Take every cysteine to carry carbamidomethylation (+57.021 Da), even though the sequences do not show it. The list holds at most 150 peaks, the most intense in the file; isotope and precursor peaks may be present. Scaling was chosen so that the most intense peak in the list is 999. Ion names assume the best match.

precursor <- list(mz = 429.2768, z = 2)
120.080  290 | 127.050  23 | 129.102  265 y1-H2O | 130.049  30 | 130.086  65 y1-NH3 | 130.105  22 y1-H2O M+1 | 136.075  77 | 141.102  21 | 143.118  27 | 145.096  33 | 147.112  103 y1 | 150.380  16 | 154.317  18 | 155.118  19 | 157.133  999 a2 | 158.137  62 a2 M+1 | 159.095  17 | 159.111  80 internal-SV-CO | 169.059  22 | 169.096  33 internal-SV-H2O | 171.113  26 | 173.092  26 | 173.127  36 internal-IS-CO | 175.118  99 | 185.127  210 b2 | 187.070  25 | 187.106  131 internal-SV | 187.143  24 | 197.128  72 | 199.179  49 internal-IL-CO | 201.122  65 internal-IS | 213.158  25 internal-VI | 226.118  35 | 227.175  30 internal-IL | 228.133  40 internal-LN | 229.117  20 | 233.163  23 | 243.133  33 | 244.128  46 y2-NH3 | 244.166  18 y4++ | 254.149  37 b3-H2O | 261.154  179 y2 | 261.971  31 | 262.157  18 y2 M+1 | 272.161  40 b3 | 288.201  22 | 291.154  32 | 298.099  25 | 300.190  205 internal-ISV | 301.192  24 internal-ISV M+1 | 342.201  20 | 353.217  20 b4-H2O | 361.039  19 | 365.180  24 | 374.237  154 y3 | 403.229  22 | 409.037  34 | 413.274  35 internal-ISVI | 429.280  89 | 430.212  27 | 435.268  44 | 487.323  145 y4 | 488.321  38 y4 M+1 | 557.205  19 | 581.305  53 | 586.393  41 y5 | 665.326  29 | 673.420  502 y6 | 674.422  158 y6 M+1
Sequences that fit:
* AISVILNK [near certain, 99%]
Elemental formula: C39H72N10O11
Monoisotopic mass: 856.5382 Da
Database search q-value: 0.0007
From protein: Disease resistance R13L4/SHOC-2-like LRR domain-containing protein (CELE_ZK546.2, Q23526)
Species: Caenorhabditis elegans
Precursor neutral mass: 856.539 Da

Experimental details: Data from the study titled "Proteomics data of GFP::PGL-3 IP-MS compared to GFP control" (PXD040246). Sample: Caenorhabditis elegans. Sample conditions: material: embryos; treatment: heat stress (26 °C); extract: GFP-Trap immunoprecipitation. Proteins were cut into peptides with trypsin. Instrument and fragmentation method: Orbitrap Exploris 480, HCD.